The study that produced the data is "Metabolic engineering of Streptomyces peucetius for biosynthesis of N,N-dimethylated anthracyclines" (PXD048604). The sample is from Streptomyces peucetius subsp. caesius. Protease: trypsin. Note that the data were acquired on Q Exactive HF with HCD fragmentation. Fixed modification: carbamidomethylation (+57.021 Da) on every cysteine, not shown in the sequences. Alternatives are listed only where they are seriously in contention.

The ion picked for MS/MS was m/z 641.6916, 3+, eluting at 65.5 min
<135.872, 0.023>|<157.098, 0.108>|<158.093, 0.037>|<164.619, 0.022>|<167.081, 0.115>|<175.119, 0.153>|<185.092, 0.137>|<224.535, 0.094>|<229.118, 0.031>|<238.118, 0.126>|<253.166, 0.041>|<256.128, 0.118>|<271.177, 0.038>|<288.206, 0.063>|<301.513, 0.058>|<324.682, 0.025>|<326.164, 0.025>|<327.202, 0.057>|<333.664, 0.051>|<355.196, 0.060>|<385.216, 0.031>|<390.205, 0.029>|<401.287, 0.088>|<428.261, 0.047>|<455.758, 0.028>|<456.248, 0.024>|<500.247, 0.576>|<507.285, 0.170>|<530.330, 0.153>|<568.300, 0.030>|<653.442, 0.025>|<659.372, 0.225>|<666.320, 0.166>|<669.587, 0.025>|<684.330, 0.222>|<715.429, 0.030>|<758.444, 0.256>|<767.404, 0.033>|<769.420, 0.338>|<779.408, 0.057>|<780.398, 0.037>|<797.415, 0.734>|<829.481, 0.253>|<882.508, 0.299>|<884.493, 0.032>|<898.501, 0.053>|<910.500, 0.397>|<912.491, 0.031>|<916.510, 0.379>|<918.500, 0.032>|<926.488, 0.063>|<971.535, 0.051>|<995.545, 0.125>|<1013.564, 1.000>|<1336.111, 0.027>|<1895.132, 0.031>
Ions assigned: 175.119 is y1, 288.206 is y2, 401.287 is y3, 530.330 is y4, 659.372 is y5, 758.444 is y6, 829.481 is y7, 916.510 is y8, 1013.564 is y9, 507.285 is y9++, 385.216 is b3, 500.247 is b4, 684.330 is b6, 797.415 is b7, 910.500 is b8, 455.758 is b8++, 158.093 is y1-NH3, 271.177 is y2-NH3, 898.501 is y8-H2O, 995.545 is y9-H2O, 253.166 is b2-NH3, 666.320 is b6-H2O, 333.664 is b6-H2O++, 779.408 is b7-H2O, 390.205 is b7-H2O++, 769.420 is a7, 882.508 is a8, 157.098 is int(PS-CO), 167.081 is int(PS-H2O), 185.092 is int(PS), 229.118 is int(VE), 238.118 is int(PSA-H2O), 256.128 is int(PSA), 355.196 is int(PSAV)
Suggested sequence: LRDDPSLLPSAVEELLR
Estimated confidence: 99%
PTMs: none
Cleavages seen: 13 of 16
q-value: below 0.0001
Protein: Putative cytochrome P450 (cyp0908, Q70AR6)
Position in protein: 269-285
Species: Streptomyces peucetius
Measured neutral mass: 1922.053 Da